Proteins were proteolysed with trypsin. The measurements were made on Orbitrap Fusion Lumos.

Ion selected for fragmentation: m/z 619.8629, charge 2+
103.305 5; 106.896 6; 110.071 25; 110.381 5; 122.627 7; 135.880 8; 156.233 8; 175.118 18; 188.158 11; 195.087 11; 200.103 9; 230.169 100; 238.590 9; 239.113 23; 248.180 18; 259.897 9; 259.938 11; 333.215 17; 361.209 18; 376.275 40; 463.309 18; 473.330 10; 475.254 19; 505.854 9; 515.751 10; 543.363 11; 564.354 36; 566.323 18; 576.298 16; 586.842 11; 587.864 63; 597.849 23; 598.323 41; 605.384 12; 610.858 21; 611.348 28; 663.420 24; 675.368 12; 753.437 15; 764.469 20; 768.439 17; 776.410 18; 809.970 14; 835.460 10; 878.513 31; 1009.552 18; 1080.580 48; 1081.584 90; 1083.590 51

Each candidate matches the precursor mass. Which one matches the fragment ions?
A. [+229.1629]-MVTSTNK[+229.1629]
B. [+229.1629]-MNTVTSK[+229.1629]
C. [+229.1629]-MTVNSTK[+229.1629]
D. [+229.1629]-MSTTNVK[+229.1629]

(B)

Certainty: 99%
Annotated peaks: 230.17 whole tag | 333.22 a1 | 361.21 b1 | 376.28 y1 | 463.31 y2 | 475.25 b2 | 564.35 y3 | 576.30 b3 | 610.86 p-H2O++ | 611.35 p-NH3++ | 663.42 y4 | 675.37 b4 | 764.47 y5 | 776.41 b5 | 878.51 y6